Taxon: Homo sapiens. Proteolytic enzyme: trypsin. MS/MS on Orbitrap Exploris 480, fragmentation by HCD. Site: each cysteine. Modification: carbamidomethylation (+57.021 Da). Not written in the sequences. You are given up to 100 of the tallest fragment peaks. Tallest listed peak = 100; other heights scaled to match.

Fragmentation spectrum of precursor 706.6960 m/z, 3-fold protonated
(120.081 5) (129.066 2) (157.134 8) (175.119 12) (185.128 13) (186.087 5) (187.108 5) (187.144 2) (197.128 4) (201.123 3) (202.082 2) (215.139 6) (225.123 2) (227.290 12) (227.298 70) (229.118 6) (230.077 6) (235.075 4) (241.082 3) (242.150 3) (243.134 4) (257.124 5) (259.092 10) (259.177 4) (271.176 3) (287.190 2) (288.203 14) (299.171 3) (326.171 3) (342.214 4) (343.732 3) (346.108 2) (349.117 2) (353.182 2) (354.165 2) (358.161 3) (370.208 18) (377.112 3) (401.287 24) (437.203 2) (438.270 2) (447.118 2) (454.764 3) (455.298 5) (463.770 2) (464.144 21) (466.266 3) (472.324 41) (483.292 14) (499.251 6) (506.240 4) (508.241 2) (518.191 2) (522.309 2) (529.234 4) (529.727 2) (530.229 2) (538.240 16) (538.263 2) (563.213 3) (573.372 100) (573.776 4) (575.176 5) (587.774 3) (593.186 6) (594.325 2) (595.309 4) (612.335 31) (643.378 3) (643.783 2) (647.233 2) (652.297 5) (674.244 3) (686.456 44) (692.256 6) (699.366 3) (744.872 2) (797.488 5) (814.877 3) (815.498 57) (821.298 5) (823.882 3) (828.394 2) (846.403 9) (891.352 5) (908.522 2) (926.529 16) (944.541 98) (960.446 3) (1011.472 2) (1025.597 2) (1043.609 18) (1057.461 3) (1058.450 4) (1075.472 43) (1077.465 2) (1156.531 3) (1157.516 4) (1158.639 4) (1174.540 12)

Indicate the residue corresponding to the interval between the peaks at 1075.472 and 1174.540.
The distance between the peaks is 99.068, which fits the residue mass of valine (V), 99.068.

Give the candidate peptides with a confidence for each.
LAGQLESM[Oxidation]NDVEELTALLR (confidence 99%)

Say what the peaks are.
{"AG internal": 129.066, "a2": 157.134, "y1": 175.119, "b2": 185.128, "GQ internal": 186.087, "LT-CO internal": 187.144, "LT-H2O internal": 197.128, "VE-CO internal": 201.123, "ND-CO internal": 202.082, "LT internal": 215.139, "LE-H2O internal": 225.123, "VE internal": 229.118, "ND internal": 230.077, "SM[Oxidation] internal": 235.075, "EE-H2O internal": 241.082, "b3": 242.150, "LE internal": 243.134, "AGQ internal": 257.124, "EE internal": 259.092, "y2-NH3": 271.176, "y5++": 287.190, "y2": 288.203, "GQL internal": 299.171, "a4": 342.214, "y6++": 343.732, "SM[Oxidation]N internal": 349.117, "b4-NH3": 353.182, "VEE internal": 358.161, "b4": 370.208, "M[Oxidation]ND internal": 377.112, "y3": 401.287, "y4-NH3": 455.298, "y8-H2O++": 463.770, "SM[Oxidation]ND internal": 464.144, "b5-NH3": 466.266, "y4": 472.324, "b5": 483.292, "y9++": 522.309, "y5": 573.372, "b6-H2O": 594.325, "b6-NH3": 595.309, "b6": 612.335, "y6": 686.456, "b7": 699.366, "y13-H2O++": 744.872, "y7-H2O": 797.488, "y7": 815.498, "b8-H2O": 828.394, "b8": 846.403, "y8-H2O": 926.529, "y8": 944.541, "b9": 960.446, "b10-CH4SO": 1011.472, "y9-H2O": 1025.597, "y9": 1043.609, "b10-H2O": 1057.461, "b10-NH3": 1058.450, "b10": 1075.472, "b11-H2O": 1156.531, "b11-NH3": 1157.516, "y10": 1158.639, "b11": 1174.540}

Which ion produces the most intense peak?
Assignment for m/z 573.372: y5, i.e. the last 5 residues (TALLR), charge 1+.